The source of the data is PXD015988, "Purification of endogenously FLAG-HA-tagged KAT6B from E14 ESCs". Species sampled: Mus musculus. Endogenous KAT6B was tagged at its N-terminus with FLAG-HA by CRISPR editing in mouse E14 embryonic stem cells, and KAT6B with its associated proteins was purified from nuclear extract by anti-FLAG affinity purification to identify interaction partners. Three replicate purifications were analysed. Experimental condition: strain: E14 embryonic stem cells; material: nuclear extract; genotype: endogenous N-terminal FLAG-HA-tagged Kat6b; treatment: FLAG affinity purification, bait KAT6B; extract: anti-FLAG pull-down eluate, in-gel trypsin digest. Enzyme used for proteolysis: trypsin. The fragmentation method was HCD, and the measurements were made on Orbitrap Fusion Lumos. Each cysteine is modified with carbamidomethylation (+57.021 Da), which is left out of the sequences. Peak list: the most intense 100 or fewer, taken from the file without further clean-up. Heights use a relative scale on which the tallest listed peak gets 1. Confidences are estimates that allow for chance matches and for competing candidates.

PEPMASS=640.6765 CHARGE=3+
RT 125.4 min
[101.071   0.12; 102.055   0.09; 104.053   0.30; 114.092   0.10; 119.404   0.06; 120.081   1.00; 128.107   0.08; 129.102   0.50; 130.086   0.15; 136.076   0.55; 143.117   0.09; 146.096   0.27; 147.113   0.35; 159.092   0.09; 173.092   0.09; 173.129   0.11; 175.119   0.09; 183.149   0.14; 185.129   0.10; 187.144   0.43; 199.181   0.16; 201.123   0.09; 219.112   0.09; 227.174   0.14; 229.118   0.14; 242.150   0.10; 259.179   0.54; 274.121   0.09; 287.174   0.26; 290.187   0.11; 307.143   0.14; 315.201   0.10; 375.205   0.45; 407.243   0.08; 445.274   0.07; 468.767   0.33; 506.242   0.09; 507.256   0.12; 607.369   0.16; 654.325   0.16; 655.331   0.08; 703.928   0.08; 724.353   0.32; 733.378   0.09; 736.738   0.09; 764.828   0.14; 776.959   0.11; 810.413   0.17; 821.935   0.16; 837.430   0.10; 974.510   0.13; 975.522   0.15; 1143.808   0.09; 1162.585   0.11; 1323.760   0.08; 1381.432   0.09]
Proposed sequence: RIHSLITDFLAFMPMK, 99%
Modifications: none | Formula: C89H142N22O21S2 | Calculated monoisotopic mass: 1919.0161 Da | Precursor mass error: -4.4 ppm | Intensity explained: 39% | Bond coverage: 9 of 15 | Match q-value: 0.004 | Order not shown by the fragments: R1-H3, S4-L5, I6-D8, A11-F12
Marked peaks:
y1	147.113
y3	375.205
y4	506.242
y6	724.353
y7	837.430
b3	407.243
b5	607.369
b8^2	468.767
b14^2	821.935
y1-H2O	129.102
y1-NH3	130.086
Imm-M	104.053
Imm-F	120.081